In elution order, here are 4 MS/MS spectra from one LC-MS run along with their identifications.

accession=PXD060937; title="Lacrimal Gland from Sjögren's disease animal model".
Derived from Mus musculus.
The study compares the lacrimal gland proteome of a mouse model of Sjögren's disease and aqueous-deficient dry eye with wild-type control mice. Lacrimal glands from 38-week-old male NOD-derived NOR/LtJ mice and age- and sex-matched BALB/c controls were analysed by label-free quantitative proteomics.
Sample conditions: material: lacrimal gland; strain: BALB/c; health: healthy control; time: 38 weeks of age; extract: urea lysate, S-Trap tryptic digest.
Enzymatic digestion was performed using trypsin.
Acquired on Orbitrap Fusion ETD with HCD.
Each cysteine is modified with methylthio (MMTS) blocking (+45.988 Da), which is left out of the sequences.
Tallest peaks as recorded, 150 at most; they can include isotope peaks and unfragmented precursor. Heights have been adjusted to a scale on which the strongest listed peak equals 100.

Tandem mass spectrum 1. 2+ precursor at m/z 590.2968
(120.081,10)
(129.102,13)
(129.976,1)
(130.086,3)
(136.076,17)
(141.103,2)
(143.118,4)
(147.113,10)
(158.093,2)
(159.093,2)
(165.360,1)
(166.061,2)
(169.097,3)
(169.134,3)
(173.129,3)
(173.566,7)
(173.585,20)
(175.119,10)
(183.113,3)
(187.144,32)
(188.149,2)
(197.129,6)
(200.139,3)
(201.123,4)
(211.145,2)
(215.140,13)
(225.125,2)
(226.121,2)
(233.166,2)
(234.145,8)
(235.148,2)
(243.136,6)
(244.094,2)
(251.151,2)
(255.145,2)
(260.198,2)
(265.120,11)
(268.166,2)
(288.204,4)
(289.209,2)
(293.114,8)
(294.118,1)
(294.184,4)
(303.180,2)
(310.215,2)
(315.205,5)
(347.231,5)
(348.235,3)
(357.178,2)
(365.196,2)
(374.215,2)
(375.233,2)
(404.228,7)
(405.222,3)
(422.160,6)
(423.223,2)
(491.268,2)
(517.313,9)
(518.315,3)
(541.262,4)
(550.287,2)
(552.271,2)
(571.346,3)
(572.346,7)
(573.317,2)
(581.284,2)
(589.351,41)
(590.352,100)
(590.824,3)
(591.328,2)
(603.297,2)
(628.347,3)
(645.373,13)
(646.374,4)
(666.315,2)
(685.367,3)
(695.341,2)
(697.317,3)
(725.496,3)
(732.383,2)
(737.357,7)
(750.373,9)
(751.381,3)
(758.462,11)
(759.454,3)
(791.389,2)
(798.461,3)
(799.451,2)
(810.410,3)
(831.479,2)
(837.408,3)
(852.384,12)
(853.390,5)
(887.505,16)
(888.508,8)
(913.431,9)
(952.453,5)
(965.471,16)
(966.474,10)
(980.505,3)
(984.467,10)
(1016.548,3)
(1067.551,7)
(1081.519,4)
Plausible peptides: {"TLLDANEEFK": 0.99}
Matched peaks:
- 187.14: a2
- 965.47: y8
- 215.14: b2
- 129.10: y1-H2O
- 852.38: y7
- 120.08: imm. F
- 966.47: y8 isotope
- 147.11: y1
- 737.36: y6
- 197.13: b2-H2O
- 853.39: y7 isotope
- 294.18: y2
- 405.22: y3-H2O
- 628.35: b6
- 130.09: y1-NH3
- 581.28: parent-H2O++
- 552.27: y4
- 666.32: y5
- 310.22: b3-H2O
- 188.15: a2 isotope
- 423.22: y3
Probable second peptide in the scan: YEELQITAGR, 2+, precursor 590.30. Ions: y1 175.12, b2 293.11, y3 303.18, y4 404.23, b3 422.16, y5 517.31, y6 645.37, y7 758.46, y8 887.51, y9 1016.55

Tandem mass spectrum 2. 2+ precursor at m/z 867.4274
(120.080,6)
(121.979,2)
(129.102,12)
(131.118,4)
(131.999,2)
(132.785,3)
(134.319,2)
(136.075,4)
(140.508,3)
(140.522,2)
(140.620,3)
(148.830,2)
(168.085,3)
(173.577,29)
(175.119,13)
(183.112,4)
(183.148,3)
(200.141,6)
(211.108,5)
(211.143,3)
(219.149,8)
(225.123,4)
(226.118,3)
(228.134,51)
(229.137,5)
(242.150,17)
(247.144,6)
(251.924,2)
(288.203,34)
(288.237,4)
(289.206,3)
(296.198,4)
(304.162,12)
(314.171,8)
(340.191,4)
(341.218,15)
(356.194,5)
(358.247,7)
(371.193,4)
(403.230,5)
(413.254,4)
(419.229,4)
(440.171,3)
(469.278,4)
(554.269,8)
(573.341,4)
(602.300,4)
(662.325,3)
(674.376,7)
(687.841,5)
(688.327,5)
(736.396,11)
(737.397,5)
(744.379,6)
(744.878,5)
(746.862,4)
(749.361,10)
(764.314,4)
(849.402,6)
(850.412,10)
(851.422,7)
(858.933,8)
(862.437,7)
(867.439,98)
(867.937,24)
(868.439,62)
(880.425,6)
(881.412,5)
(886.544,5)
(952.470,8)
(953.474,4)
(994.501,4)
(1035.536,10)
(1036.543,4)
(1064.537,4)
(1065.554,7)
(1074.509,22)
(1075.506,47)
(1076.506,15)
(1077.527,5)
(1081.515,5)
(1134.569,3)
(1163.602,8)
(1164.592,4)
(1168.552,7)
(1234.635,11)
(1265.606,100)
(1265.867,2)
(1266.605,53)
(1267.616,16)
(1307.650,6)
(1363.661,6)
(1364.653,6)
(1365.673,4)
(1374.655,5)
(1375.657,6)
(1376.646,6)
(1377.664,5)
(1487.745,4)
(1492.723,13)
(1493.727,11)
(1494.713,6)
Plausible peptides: {"IQEEAQCLVEELRK": 0.90}
Matched peaks:
- 867.44: parent++
- 867.94: parent++ isotope
- 242.15: b2
- 1492.72: y12
- 129.10: y1-H2O
- 1493.73: y12 isotope
- 1234.64: y10
- 1035.54: y8
- 1163.60: y9
- 858.93: parent-NH3++
- 674.38: y5
- 1364.65: y11 isotope
- 1363.66: y11
- 886.54: y7
- 225.12: b2-NH3
- 746.86: y12++
- 1036.54: y8 isotope
- 371.19: b3
Probable second peptide in the scan: LNIQPSETDYAVDIR, 2+, precursor 867.44. Ions: y1 175.12, b2 228.13, y2 288.20, b3 341.22, y3 403.23, b4 469.28, y5 573.34, y6 736.40, y8 952.47, y9 1081.52, y10 1168.55, y11 1265.61

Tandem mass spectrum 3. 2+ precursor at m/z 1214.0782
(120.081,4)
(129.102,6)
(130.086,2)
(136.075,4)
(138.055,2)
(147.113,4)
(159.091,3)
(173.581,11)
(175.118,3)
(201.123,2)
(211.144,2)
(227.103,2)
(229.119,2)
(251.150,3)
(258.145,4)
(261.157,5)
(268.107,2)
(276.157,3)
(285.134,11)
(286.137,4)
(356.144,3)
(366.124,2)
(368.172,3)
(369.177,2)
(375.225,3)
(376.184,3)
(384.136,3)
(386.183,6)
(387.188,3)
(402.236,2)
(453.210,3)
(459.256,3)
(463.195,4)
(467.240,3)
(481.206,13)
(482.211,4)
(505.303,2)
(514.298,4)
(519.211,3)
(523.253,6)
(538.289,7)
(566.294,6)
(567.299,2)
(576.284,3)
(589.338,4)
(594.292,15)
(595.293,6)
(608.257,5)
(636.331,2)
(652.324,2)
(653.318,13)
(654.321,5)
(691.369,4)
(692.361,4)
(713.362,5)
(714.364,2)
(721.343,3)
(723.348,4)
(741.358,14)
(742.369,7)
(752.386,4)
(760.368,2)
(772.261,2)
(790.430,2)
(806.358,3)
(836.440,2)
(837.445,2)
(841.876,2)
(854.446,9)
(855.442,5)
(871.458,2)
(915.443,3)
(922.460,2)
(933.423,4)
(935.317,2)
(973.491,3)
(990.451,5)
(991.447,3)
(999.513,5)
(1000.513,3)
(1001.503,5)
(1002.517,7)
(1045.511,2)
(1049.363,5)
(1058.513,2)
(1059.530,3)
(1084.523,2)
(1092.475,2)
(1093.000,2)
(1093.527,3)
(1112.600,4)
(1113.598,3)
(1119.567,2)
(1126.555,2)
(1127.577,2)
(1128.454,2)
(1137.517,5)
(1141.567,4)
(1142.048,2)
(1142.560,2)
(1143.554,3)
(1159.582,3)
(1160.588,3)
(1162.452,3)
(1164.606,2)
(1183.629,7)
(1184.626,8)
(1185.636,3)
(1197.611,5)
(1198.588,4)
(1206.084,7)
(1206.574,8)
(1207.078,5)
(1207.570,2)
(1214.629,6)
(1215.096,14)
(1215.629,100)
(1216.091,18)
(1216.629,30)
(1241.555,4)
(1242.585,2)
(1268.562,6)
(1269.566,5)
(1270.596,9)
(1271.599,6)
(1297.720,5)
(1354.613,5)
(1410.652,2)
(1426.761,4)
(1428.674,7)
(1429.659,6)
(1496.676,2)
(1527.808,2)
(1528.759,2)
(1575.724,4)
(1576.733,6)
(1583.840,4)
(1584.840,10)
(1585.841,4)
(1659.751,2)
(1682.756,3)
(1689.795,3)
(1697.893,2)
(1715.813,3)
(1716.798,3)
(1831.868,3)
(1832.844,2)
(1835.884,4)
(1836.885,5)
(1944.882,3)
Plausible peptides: {"FHTVIDGECSEIFLVADKTEK": 0.90}
Matched peaks:
- 285.13: b2
- 129.10: y1-H2O
- 386.18: b3
- 713.36: b6
- 258.15: y2-H2O
- 147.11: y1
- 120.08: imm. F
- 691.37: y6
- 286.14: b2 isotope
- 752.39: b7-H2O
- 387.19: b3 isotope
- 276.16: y2
- 368.17: b3-H2O
- 467.24: b4-H2O
- 714.36: b6 isotope
- 1528.76: y13
- 130.09: y1-NH3
- 790.43: y7
- 505.30: y4
Probable second peptide in the scan: EDVHLFLFGTPEEYVNYVEK, 2+, precursor 1214.58. Ions: y3 375.23, b4 481.21, y4 538.29, b5 594.29, b6 741.36, b7 854.45, b10 1159.58

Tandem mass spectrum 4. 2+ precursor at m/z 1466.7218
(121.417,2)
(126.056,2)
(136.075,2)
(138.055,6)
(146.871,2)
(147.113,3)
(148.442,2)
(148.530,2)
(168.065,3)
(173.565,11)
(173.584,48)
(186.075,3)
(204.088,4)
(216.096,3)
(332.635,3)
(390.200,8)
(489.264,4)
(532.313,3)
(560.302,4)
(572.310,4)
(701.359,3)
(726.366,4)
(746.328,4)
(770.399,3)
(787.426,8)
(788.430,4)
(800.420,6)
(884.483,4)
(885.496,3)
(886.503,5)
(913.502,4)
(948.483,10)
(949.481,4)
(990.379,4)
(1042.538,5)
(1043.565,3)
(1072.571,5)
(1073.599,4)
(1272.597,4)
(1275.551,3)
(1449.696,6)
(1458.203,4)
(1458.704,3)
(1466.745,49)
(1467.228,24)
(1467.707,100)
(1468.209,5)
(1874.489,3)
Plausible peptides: {"KMQDQDEDATLTQLATAWVNLAVGGEK": 0.90}
Matched peaks:
- 390.20: y4
- 787.43: y8
- 886.50: y9
- 1072.57: y10
- 560.30: y6
- 990.38: b8
- 746.33: b6
- 1458.20: parent-NH3++
- 788.43: y8 isotope
- 489.26: y5
- 770.40: y8-NH3
- 1458.70: parent-NH3++ isotope
- 1275.55: b11
- 147.11: y1